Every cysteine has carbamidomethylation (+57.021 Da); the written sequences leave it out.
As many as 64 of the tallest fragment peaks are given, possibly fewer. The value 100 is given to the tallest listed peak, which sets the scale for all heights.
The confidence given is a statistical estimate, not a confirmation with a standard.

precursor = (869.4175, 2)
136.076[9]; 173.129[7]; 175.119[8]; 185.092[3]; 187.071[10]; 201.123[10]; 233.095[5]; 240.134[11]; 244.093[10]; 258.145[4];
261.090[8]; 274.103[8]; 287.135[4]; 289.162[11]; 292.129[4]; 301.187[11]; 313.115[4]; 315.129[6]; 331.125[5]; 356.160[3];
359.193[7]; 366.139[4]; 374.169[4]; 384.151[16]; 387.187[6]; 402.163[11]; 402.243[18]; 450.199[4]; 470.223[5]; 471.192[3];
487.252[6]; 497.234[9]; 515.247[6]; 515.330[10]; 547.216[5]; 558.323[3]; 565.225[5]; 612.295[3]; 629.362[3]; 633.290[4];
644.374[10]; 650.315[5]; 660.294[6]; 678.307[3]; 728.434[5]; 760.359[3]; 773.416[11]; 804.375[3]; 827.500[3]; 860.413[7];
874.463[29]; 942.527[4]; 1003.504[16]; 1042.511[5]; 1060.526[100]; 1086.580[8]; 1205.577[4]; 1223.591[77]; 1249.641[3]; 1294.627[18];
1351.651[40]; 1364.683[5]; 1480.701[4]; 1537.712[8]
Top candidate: EMIDYGSN(deam)VVAGVTPGK
Probability: 98%
Mass error: -5.0 ppm | Intensity explained: 13% | Bonds covered: 10 of 16 | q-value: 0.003 | Residues the ladder does not order: E1-M2, G6-S7, G12-T14, P15-K17
What each peak is: 136.08 imm Y | 233.10 a2 | 261.09 b2 | 301.19 y3 | 356.16 b3-H2O | 471.19 b4-H2O | 558.32 y6 | 629.36 y7 | 728.43 y8 | 827.50 y9 | 860.41 precursor-H2O++ | 942.53 y10 | 1086.58 y12 | 1249.64 y13 | 1364.68 y14

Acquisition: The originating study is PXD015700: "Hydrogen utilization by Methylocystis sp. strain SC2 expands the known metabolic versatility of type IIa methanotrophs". The biological source of the sample is Methylocystis hydrogenophila. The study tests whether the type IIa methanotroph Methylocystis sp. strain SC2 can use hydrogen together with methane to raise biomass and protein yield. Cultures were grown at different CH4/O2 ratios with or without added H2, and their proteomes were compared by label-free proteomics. Sample conditions: strain: SC2; material: cells. Peptides were generated by digestion with trypsin. MS used: Q Exactive.